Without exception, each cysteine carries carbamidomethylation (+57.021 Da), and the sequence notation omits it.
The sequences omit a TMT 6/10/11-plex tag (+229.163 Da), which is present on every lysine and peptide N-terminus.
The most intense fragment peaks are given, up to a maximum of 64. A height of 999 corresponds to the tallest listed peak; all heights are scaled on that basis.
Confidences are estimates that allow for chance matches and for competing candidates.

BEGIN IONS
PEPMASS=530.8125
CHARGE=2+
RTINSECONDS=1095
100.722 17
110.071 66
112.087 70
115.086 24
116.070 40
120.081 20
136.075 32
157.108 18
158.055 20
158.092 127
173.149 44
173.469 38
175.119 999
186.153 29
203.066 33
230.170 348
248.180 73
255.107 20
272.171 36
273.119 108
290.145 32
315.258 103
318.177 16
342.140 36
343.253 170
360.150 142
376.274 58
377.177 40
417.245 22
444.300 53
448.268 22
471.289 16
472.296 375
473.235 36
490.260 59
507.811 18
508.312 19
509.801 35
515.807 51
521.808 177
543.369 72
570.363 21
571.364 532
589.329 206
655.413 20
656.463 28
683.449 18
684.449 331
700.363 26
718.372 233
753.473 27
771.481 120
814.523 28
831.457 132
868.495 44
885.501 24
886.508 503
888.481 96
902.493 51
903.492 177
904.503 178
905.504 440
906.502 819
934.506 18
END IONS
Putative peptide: LEVISDR - near certain, 99%
Mods: only the fixed ones
Monoisotopic mass: 1059.6127 Da
Mass error: -2.1 ppm
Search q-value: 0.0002
Protein: NAD-specific glutamate dehydrogenase (CTHT_0027020, G0S6V6)
Position in protein: 272-278
Residues whose order the peaks leave open: none
Peak labels:
  175.119 y1
  290.145 y2
  377.177 y3
  490.260 y4
  589.329 y5
  718.372 y6
  343.253 b1
  472.296 b2
  571.364 b3
  684.449 b4
  771.481 b5
  886.508 b6
  157.108 y1-H2O
  158.092 y1-NH3
  273.119 y2-NH3
  360.150 y3-NH3
  473.235 y4-NH3
  700.363 y6-H2O
  753.473 b5-H2O
  868.495 b6-H2O
  315.258 a1
  444.300 a2
  543.369 a3
  521.808 precursor-H2O++
  203.066 int SD
  112.087 imm R-NH3
  230.170 tag ion

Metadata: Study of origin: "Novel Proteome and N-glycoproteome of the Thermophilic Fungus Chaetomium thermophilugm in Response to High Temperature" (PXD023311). organism=Thermochaetoides thermophila. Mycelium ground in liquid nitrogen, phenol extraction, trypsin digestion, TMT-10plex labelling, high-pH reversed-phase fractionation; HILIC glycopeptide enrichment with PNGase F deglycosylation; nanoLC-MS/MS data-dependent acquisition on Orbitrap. Conditions of this sample: strain: CGMCC 3.17990; material: mycelium; medium: CCM medium; time: 3 days growth; temperature: 30, 50 and 55 °C mixed in one TMT set; fraction: 14. The digestion used trypsin. Recorded with HCD fragmentation (instrument: Q Exactive Plus).